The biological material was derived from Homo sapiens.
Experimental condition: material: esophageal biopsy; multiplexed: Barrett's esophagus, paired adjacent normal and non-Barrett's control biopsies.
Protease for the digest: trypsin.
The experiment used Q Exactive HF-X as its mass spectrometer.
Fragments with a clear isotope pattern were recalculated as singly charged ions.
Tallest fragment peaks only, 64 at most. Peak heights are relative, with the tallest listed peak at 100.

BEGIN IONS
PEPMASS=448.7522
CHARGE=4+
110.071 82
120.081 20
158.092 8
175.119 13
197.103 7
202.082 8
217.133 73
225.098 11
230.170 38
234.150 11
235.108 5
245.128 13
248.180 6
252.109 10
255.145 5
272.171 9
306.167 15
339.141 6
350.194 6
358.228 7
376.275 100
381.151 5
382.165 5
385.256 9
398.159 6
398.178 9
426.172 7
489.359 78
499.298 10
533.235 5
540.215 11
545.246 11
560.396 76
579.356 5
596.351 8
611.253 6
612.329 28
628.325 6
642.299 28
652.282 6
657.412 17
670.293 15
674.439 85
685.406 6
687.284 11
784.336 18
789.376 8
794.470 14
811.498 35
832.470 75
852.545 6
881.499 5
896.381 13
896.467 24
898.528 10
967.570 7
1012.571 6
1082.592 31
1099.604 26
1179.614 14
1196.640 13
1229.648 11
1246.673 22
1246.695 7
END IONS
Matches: {"[TMT6plex]-QHK[TMT6plex]DDNPNLPR": 0.99}
Modifications: a TMT 6/10/11-plex tag on the N-terminus and a TMT 6/10/11-plex tag on K3 | Theoretical neutral mass: 1790.9793 Da | Share of listed intensity explained: 21% | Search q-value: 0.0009 | Protein match: Albumin (ALB, P02768) | Position in protein: 128-138 | Species: Homo sapiens | Observed mass: 1790.980 Da | Order not shown by the fragments: H2-K3
Peaks accounted for: y1 +R at 175.119, y2 +P at 272.171, y3 +L at 385.256, y4 +N at 499.298, y5 +P at 596.351, b1 +[TMT6plex]-Q at 358.228, b3 +HK[TMT6plex] at 852.545, b4 +D at 967.570, b5 +D at 1082.592, b6 +N at 1196.640, y1-NH3 at 158.092, y2-NH3 at 255.145, b6-NH3 at 1179.614, immonium H at 110.071, intact tag at 230.170